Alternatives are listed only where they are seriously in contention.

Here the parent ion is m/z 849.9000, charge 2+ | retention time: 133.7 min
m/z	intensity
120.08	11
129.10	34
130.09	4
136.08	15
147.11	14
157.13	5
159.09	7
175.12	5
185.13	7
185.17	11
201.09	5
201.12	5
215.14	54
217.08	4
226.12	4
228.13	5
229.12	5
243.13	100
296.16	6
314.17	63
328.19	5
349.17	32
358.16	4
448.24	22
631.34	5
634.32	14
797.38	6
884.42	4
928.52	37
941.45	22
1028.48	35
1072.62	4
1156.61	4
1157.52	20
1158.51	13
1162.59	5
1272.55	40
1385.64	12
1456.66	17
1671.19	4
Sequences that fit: {"LEALDESGSYWVSDK": "confident, 99%"}
PTMs: none
Elemental formula: C75H111N17O28
Precursor mass error: +4.1 ppm
Cleavages seen: 12 of 14
Protein: Nitric oxide synthase, inducible (NOS2, P35228)
Location: 803-817
Stretches of unproven order: L1-E2, S13-D14
Peak assignments: 243.13 is b2, 314.17 is b3, 215.14 is a2, 1272.55 is y11, 1028.48 is y9, 129.10 is y1-H2O, 349.17 is y3, 941.45 is y8, 448.24 is y4, 1157.52 is y10, 1456.66 is y13, 136.08 is Imm-Y, 634.32 is y5, 147.11 is y1, 1385.64 is y12, 185.13 is internal AL, 159.09 is Imm-W, 797.38 is y6, 296.16 is b3-H2O, 157.13 is internal AL-CO, 229.12 is internal LD, 201.12 is internal LD-CO, 201.09 is internal EA, 130.09 is y1-NH3, 884.42 is y7, 217.08 is internal ES, 358.16 is internal LDE

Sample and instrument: Source species: Homo sapiens. Recorded for this sample: material: colon mucosa biopsy (sigmoid); clinical group: ulcerative colitis (non-inflamed tissue); method: nanoLC C18, Q Exactive Plus, positive DDA, label-free. Protease for the digest: trypsin. The experiment used HCD for fragmentation.